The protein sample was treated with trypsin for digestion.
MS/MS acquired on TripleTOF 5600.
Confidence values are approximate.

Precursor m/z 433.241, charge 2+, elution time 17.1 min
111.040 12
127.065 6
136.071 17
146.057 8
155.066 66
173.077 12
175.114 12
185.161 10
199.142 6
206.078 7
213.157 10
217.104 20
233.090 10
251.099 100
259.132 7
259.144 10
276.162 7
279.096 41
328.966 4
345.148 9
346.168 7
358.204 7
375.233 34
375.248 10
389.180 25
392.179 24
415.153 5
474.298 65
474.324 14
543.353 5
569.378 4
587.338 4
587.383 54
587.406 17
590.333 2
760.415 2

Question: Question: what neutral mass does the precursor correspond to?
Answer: 864.467 Da. Working: subtract the proton mass 1.00728 from the m/z, then multiply by 2.

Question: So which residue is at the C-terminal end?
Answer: Arginine, written R.

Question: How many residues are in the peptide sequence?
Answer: It has 7 residues.

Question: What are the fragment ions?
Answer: {"175.114": "y1 +R", "276.162": "y2 +T", "375.233": "y3 +V", "474.298": "y4 +V", "587.383": "y5 +L", "279.096": "b2 +DY", "392.179": "b3 +L", "358.204": "y3-NH3", "569.378": "y5-H2O", "251.099": "a2", "199.142": "internal-VV", "213.157": "internal-LV"}

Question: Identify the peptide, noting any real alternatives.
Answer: DYLVVTR, 0.98

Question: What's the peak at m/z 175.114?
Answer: The ion observed at m/z 175.114 is y1. It represents the last residue (R), charge 1+.

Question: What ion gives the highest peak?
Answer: The signal at m/z 251.099 corresponds to a2, namely the first 2 residues (DY), charge 1+, minus CO.

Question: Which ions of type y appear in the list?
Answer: y1, y2, y3, y4 and y5.